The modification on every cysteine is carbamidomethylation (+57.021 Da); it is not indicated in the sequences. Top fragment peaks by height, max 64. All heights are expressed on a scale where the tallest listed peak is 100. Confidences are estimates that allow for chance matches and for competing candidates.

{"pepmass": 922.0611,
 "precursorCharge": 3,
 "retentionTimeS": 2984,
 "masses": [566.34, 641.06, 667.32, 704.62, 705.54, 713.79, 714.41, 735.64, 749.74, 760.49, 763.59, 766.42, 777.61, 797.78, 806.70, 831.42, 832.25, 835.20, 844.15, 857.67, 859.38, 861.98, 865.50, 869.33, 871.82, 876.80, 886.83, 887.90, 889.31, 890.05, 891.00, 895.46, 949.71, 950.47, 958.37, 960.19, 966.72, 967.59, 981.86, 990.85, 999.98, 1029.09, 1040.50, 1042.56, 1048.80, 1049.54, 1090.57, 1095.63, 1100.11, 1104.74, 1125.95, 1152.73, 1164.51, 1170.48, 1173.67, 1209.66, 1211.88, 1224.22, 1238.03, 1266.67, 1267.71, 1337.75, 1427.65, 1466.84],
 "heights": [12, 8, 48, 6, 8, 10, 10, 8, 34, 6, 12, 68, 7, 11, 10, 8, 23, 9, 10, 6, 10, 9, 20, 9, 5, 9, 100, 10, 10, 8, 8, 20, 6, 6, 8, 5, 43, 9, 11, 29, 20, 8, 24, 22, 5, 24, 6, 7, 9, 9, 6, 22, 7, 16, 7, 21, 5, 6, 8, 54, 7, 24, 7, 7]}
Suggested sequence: SCHGN[Deamidated]CDPIQQEAGGGETVVTFEDR [0.85]
Modified residues: deamidation on N5
Calculated mass: 2763.1501 Da
Precursor error: +4.1 ppm
Share of listed intensity explained: 59%
Protein match: Voltage-dependent R-type calcium channel subunit alpha-1E (Cacna1e, Q61290)
Residues: 888-912
Protein's organism: Mus musculus
Precursor neutral mass: 2763.161 Da
Residues whose order the peaks leave open: S1-N5, C6-D7, P8-I9, E17-T18, D24-R25
Ion assignments:
566.34  y4
667.32  y5
714.41  b12^2+
749.74  b13^2+
766.42  y6
797.78  y15^2+ or b15-18^2+
832.25  b7
861.98  y16^2+
865.50  y7
891.00  b17-18^2+
950.47  b18^2+
966.72  y8 or y18^2+
999.98  b19^2+
1040.50  b20-18^2+
1042.56  b9
1049.54  b20^2+
1095.63  y9
1100.11  b21^2+
1104.74  y20^2+
1152.73  y10
1170.48  b10
1173.67  b22^2+
1209.66  y11
1238.03  b23^2+
1266.67  y12
1267.71  y12 13C
1337.75  y13
1427.65  b12
1466.84  y14

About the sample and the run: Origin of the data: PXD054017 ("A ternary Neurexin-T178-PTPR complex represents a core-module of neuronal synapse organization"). Species in the dataset: Mus musculus and Rattus norvegicus. Sample details: material: brain membrane fraction; treatment: affinity purification with anti-CAC1E; method: Orbitrap Elite, CID top10. Proteins were proteolysed with trypsin. These are CID spectra. Fragments were measured at unit resolution, so match them within 0.5 m/z.